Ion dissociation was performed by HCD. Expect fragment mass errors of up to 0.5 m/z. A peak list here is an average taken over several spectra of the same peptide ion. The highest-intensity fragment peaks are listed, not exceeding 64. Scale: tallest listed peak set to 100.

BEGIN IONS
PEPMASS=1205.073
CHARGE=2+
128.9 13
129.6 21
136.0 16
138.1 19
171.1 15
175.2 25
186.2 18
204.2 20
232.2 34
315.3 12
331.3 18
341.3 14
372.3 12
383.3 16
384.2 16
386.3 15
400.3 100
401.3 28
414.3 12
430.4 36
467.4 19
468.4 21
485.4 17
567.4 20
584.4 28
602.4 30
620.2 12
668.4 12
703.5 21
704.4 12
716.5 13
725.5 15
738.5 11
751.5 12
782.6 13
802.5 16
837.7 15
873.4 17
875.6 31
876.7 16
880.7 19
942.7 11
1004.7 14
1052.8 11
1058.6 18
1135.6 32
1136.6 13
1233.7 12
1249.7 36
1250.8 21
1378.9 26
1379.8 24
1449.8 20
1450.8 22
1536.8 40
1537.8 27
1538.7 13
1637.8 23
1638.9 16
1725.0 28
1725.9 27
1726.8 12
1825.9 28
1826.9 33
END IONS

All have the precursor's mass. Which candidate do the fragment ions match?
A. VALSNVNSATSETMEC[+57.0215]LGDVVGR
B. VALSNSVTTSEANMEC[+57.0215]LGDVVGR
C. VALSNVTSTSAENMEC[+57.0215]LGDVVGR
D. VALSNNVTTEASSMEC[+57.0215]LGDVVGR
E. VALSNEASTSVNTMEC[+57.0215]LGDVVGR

Candidate C. The counts of b and y ions that match are 12 for A, 16 for B, 20 for C, 10 for D and 16 for E.

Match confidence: 0.99
Identified fragments:
171.1 → b2
175.2 → y1
232.2 → y2
331.3 → y3
430.4 → y4
467.4 → b5-H2O
468.4 → b5-NH3
485.4 → b5
567.4 → b6-NH3
584.4 → b6 or y6-H2O
602.4 → y6
668.4 → b7-NH3
725.5 → y13++
875.6 → y8
876.7 → y8 isotope
942.7 → b10-H2O
1004.7 → y9
1135.6 → y10
1136.6 → y10 isotope
1249.7 → y11
1250.8 → y11 isotope
1449.8 → y13
1450.8 → y13 isotope
1536.8 → y14
1537.8 → y14 isotope
1637.8 → y15
1638.9 → y15 isotope
1725.0 → y16
1725.9 → y16 isotope
1825.9 → y17
1826.9 → y17 isotope